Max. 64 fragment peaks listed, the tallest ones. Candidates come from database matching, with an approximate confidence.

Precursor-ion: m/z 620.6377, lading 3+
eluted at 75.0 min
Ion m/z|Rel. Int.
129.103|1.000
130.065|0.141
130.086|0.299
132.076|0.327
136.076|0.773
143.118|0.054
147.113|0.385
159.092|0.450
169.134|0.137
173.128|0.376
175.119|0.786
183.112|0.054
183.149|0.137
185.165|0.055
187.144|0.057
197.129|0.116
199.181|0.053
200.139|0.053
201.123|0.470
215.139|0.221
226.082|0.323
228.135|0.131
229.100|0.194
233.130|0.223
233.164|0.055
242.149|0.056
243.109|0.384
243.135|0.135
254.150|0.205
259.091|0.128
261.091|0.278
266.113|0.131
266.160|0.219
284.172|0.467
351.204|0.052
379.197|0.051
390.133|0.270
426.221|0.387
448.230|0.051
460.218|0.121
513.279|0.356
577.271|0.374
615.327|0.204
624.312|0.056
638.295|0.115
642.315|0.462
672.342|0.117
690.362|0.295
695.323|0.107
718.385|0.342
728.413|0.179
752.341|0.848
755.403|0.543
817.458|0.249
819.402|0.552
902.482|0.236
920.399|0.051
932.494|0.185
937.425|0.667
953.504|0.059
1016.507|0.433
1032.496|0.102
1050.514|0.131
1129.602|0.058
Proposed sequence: NQMEEVINFLETQHK [high]
Molecular formula: C80H126N22O27S | Calculated mass: 1858.8883 Da | Mass error: +1.6 ppm | Share of listed intensity explained: 33% | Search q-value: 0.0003 | Residues the ladder does not order: N1-Q2, M3-V6, T12-Q13
Peaks accounted for: 147.11 -> y1, 284.17 -> y2, 513.28 -> y4, 642.32 -> y5, 755.40 -> y6, 902.48 -> y7, 1016.51 -> y8, 1129.60 -> y9, 243.11 -> b2, 129.10 -> y1-H2O, 130.09 -> y1-NH3, 266.16 -> y2-H2O, 624.31 -> y5-H2O, 226.08 -> b2-NH3, 390.13 -> MEE internal

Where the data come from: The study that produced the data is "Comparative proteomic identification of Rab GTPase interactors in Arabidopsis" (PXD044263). Sampled organism(s): Arabidopsis thaliana. Sample conditions: strain: Col-0; material: roots; treatment: naphthyl acetic acid; dose: 5 µM; time: 3 days after treatment (17 days growth); medium: 0.3x Murashige and Skoog, 1% sucrose, liquid; extract: anti-GFP co-immunoprecipitation of crosslinked microsomes. The digestion used trypsin. Acquisition instrument: Q Exactive.